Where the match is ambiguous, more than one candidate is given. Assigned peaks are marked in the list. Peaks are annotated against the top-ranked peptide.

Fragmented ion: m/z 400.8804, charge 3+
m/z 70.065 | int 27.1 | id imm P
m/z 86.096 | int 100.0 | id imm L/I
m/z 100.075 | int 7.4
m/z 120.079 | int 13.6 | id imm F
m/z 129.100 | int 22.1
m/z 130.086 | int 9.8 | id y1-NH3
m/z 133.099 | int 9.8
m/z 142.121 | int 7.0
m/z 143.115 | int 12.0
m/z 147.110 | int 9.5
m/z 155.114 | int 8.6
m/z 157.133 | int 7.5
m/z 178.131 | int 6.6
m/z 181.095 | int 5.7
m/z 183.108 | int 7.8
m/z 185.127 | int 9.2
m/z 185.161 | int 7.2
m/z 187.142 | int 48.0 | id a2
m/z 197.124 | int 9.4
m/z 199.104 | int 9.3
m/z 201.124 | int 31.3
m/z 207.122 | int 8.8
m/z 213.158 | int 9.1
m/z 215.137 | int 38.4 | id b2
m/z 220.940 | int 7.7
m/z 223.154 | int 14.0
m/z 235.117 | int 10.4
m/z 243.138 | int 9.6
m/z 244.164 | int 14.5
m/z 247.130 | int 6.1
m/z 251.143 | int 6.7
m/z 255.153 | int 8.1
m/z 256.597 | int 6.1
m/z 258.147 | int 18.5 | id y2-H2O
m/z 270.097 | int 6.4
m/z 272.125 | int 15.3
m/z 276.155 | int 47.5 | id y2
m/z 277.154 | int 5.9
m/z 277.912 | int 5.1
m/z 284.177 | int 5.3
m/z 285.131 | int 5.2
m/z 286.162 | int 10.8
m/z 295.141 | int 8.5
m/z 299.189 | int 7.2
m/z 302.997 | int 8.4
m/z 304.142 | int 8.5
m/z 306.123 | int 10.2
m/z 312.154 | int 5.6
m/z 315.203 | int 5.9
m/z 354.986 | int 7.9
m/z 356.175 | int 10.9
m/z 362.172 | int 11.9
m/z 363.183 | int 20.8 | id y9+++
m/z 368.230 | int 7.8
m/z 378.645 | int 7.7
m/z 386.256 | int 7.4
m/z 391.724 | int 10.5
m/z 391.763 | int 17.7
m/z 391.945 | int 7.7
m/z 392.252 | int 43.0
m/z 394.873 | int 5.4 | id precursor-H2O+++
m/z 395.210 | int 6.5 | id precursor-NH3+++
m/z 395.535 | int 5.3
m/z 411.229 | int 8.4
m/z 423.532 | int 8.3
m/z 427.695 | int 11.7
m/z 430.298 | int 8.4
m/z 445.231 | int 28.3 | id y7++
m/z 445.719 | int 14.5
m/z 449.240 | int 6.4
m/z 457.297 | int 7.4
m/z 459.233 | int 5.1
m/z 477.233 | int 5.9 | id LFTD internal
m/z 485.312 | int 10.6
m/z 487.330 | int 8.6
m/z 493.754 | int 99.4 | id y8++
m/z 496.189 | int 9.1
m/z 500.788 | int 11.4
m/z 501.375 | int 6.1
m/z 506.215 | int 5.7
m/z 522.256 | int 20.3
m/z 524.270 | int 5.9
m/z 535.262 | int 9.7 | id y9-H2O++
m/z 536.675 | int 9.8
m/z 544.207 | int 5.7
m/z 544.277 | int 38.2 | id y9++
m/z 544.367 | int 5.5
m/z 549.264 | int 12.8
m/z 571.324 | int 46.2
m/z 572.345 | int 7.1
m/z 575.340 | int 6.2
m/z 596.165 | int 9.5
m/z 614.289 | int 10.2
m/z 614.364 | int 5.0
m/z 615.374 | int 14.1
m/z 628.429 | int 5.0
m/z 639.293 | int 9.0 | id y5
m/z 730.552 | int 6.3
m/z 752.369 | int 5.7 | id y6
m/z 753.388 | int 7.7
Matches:
1. ITPHLFTDEK | confident
Mods: none
Chemical formula: C55H85N13O17
Theoretical neutral mass: 1199.6186 Da
Error: +0.6 ppm
Intensity explained: 39%
Bond coverage: 6 of 9
Neutral mass: 1199.619 Da

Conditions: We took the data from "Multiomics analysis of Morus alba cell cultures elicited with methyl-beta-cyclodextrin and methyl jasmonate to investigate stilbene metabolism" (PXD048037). The sample was prepared from Morus alba. Experimental condition: material: suspension culture cells; extract: total protein, phenol extraction, tryptic digest; time: 48 h. Digested with trypsin. Which instrument and fragmentation? 6550 iFunnel Q-TOF LC/MS and CID.